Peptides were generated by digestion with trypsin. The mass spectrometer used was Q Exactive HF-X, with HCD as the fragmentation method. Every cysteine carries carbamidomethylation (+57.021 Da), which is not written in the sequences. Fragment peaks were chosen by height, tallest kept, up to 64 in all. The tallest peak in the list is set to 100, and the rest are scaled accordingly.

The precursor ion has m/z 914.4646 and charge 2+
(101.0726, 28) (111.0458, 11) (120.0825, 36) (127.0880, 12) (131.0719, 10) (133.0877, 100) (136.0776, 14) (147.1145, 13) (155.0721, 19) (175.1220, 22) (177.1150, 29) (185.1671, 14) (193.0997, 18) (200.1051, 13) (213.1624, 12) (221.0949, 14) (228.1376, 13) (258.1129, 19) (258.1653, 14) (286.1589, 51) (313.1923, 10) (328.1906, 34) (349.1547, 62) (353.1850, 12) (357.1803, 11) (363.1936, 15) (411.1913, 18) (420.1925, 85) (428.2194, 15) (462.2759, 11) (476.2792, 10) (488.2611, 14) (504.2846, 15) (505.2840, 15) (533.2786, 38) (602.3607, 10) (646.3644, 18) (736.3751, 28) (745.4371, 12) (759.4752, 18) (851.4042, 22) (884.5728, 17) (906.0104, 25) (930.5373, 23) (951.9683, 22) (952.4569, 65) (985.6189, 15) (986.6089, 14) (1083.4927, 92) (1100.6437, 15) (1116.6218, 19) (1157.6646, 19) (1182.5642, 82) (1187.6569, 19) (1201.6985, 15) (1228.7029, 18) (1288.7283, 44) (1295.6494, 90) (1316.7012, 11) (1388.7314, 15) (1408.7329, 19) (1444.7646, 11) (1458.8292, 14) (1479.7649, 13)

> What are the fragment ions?
175.12 is y1 +R, 504.28 is y4 +SIE, 736.38 is y6 +TM, 851.40 is y7 +D, 952.46 is y8 +T, 1083.49 is y9 +M, 1182.56 is y10 +V, 1295.65 is y11 +L, 1408.73 is y12 +I, 1479.76 is y13 +A, 221.09 is b2 +GY, 349.15 is b3 +Q, 420.19 is b4 +A, 533.28 is b5 +I, 646.36 is b6 +L, 745.44 is b7 +V, 193.10 is a2, 505.28 is a5, 185.17 is internal-LV-CO, 200.11 is internal-QA, 213.16 is internal-LV, 313.19 is internal-QAI, 101.07 is Imm-Q, 136.08 is Imm-Y

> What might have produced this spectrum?
GYQAILVMTDTMSIER
Confidence: high
Other candidates: n/a
Probable co-eluting peptide: VWVQEAWSQIDVQLK (2+, m/z 915.00): 147.11 is y1, 286.16 is b2, 602.36 is y5, 930.54 is y8, 1116.62 is y9, 1187.66 is y10, 1316.70 is y11, 1444.76 is y12